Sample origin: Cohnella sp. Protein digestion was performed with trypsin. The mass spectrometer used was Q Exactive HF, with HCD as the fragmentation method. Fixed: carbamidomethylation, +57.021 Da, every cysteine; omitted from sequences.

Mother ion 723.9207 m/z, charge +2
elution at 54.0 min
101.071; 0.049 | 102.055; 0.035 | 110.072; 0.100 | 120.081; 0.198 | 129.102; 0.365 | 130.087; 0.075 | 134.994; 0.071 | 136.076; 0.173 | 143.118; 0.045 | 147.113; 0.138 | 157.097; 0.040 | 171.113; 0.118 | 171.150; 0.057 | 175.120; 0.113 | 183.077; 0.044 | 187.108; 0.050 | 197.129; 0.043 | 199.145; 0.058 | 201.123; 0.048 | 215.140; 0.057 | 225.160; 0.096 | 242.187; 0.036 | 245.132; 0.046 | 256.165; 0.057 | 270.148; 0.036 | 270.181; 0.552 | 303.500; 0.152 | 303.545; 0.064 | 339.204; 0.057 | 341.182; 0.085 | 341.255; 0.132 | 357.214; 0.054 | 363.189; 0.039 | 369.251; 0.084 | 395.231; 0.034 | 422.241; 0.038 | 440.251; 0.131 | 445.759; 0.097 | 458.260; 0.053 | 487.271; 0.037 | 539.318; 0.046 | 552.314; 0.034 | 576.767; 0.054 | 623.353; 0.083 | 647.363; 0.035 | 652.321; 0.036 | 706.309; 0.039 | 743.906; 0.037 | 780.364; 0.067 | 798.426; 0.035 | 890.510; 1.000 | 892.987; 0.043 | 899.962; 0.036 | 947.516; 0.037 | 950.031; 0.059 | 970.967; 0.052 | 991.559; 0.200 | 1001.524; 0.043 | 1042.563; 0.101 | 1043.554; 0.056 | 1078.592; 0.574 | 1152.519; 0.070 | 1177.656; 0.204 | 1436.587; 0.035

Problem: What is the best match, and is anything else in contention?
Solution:
1. LGVVSTPAVAYLTR, almost certain, 99%

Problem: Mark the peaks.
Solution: 175.12 y1+; 552.31 y4+; 623.35 y5+; 890.51 y8+; 445.76 y8++; 991.56 y9+; 1078.59 y10+; 1177.66 y11+; 171.11 b2+; 270.18 b3+; 369.25 b4+; 539.32 b6-H2O+; 143.12 a2+; 242.19 a3+; 341.26 a4+; 129.10 GV-CO internal; 157.10 GV internal; 171.15 VV-CO internal; 187.11 VS internal; 197.13 LT-H2O internal; 199.15 VV internal; 215.14 LT internal; 256.17 GVV internal; 270.15 TPA internal; 339.20 PAVA internal; 136.08 Imm-Y

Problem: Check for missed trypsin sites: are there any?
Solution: No, none.

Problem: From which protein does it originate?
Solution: Phosphoglucosamine mutase (glmM, A0ABT6T9H8, Cohnella hashimotonis), residues 74 to 87 (shared; other genes: 1).